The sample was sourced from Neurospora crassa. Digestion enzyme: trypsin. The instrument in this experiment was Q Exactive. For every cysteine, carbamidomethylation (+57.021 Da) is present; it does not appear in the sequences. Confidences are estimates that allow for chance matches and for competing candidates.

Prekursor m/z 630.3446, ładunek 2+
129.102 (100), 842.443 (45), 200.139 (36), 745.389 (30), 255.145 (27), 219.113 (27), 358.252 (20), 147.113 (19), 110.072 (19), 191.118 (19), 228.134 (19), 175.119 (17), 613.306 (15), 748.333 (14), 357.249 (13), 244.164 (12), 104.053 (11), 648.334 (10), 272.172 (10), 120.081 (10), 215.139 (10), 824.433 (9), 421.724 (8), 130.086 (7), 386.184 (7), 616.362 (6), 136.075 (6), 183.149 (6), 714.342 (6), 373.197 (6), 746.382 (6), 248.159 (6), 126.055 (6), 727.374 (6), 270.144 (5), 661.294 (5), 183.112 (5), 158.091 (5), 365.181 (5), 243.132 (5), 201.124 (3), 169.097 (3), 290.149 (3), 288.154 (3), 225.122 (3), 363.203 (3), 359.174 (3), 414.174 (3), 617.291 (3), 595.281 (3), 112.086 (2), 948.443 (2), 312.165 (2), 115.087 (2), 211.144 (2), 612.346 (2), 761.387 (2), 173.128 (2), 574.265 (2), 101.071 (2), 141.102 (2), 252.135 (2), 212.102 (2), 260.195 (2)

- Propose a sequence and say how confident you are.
  AFAKPPPATMTK (very high)

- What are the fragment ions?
  y1-H2O 129.102, y8 842.443, y7 745.389, b2 219.113, y1 147.113, a2 191.118, Imm-M 104.053, y6 648.334, Imm-F 120.081, y8-H2O 824.433, y8²⁺ 421.724, y1-NH3 130.086, y7²⁺ 373.197, y2 248.159, y7-H2O 727.374, internal PAT 270.144, b3 290.149, internal PPPA 363.203, b6 612.346, internal PAT-H2O 252.135

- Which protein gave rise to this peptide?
  Cytochrome c oxidase subunit 5, mitochondrial (cya-4, P06810), residues 121 to 132.

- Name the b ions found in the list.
  b2, b3 and b6.

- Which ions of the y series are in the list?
  y1, y2, y6, y7 and y8.

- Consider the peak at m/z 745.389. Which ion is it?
  m/z 745.389 = y7; the last 7 residues (PPATMTK), charge 1+.